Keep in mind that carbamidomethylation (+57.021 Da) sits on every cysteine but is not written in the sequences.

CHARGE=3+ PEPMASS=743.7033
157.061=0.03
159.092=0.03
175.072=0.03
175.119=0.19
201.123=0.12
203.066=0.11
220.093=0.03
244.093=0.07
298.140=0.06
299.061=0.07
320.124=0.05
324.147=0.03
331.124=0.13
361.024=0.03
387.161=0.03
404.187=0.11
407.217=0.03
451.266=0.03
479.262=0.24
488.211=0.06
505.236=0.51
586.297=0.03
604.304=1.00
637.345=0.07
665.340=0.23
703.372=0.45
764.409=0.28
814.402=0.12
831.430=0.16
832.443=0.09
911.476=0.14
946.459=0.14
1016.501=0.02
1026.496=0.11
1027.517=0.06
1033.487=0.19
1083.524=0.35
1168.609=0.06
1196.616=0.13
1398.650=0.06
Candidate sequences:
1) DLLHWVFDGLSDQVVTNDR | very high, 99%
PTMs: none | Precursor error: +0.8 ppm | Bonds covered: 14 of 18 | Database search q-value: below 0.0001 | From protein: Putative glycosyl transferase (Bd1739, Q6MM99) | Taxon: Bdellovibrio bacteriovorus | Precursor neutral mass: 2228.088 Da
Labelled peaks:
* 175.12 = y1
* 404.19 = y3
* 505.24 = y4
* 604.30 = y5
* 703.37 = y6
* 831.43 = y7
* 946.46 = y8
* 1033.49 = y9
* 479.26 = b4
* 665.34 = b5
* 764.41 = b6
* 911.48 = b7
* 1026.50 = b8
* 1083.52 = b9
* 1196.62 = b10
* 387.16 = y3-NH3
* 488.21 = y4-NH3
* 586.30 = y5-H2O
* 814.40 = y7-NH3
* 407.22 = y7-H2O 2+
* 201.12 = a2
* 451.27 = a4
* 637.35 = a5
* 1168.61 = a10
* 175.07 = int(SD-CO)
* 203.07 = int(SD)
* 244.09 = int(DQ)
* 320.12 = int(FDG)
* 324.15 = int(HW)
* 331.12 = int(SDQ)
* 159.09 = Imm-W

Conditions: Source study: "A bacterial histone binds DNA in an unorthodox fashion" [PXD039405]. Sample details: organism: Bdellovibrio bacteriovorus; material: cells; extract: whole cell extract; method: Q Exactive, HCD, 120 min gradient. The proteins were cleaved with trypsin. Fragmented using HCD.